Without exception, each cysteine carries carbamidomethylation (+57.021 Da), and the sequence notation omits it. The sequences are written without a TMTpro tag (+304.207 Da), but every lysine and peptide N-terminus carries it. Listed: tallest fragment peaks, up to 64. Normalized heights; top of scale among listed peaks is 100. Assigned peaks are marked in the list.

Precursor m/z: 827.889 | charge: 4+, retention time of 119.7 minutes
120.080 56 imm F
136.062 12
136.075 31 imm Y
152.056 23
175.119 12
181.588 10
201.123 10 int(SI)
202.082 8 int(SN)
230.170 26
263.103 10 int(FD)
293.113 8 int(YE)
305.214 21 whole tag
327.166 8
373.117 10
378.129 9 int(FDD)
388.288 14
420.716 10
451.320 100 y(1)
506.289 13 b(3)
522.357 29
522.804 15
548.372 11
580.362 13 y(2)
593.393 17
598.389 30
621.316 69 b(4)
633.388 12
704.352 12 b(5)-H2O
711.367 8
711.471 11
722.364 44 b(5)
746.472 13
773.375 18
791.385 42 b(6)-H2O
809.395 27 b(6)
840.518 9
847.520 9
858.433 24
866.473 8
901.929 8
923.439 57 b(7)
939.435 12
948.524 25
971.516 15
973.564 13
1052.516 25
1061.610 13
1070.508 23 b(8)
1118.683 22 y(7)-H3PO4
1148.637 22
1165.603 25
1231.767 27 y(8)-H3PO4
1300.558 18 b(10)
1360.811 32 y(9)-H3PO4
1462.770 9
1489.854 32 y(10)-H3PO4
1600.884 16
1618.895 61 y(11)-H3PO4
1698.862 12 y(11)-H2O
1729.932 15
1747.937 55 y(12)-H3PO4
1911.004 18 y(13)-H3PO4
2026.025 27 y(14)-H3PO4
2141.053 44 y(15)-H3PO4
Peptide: GSGDTSNFDDYEEEEIRVSIT(ph)EK - 0.55 / GSGDTSNFDDYEEEEIRVS(ph)ITEK - 0.45
Organism: Mus musculus

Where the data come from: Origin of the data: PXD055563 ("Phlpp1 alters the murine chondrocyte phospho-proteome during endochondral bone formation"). Source organism: Mus musculus. Sample details: material: chondrocytes; extract: phosphopeptide enriched (Fe-NTA); fraction: 06. Digestion enzyme: trypsin. The data come from Orbitrap Fusion Lumos.